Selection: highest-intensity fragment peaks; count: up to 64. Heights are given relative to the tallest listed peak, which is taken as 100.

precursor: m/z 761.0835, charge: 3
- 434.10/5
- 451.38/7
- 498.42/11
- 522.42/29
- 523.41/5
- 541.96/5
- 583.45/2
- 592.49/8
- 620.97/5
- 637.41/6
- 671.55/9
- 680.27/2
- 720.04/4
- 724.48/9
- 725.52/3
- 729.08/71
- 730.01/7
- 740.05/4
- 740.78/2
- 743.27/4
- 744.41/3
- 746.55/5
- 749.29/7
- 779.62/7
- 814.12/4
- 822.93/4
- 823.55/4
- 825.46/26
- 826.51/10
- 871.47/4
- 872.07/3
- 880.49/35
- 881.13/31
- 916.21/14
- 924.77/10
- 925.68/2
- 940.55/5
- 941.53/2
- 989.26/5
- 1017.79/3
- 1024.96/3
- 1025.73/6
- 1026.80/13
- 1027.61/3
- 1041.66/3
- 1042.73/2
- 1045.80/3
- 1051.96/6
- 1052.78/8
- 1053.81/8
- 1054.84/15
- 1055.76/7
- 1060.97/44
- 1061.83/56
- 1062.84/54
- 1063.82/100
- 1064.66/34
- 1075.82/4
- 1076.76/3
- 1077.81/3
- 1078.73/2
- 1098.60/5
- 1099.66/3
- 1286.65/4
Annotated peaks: y1 +K(+304.21) = 451.38, y2 +A = 522.42, y3 +D = 637.41, y4 +S = 724.48, y5 +T = 825.46, y6 +D = 940.55, y7 +T = 1041.66, y8 +G = 1098.60, y10 +ST = 1286.65, y12²⁺ +K(+304.21)E = 924.77, b3²⁺ +(+304.21)-EK(+304.21)E = 498.42, b5²⁺ +ST = 592.49, b6²⁺ +G = 620.97, b7²⁺ +T = 671.55, b8²⁺ +D = 729.08, b9²⁺ +T = 779.62, b11²⁺ +SD = 880.49, b12²⁺ +A = 916.21, y2 13C = 523.41, y4 13C = 725.52, y5 13C = 826.51, y6 13C = 941.53, y7 13C = 1042.73, y8 13C = 1099.66
ID: (+304.21)-EK(+304.21)ESTGTDTSDAK(+304.21) - 0.99
Elemental formula: C77[13C]21H164N18[15N]6O36
Precursor error: +0.9 ppm
Matched intensity: 37%
Taxon: Homo sapiens
Neutral mass: 2280.229 Da
Residues whose order the peaks leave open: K2-E3, S4-T5

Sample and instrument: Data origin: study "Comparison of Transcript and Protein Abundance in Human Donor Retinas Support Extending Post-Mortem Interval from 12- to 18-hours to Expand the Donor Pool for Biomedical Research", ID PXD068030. Species sampled: Homo sapiens. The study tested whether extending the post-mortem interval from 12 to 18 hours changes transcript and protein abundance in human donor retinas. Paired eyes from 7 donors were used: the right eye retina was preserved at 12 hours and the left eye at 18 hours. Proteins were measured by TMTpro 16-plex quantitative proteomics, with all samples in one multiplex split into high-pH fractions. Protein digestion was performed with trypsin. MS/MS on Orbitrap Eclipse, fragmentation by CID. Low-resolution MS/MS; allow 0.5 m/z on fragment masses.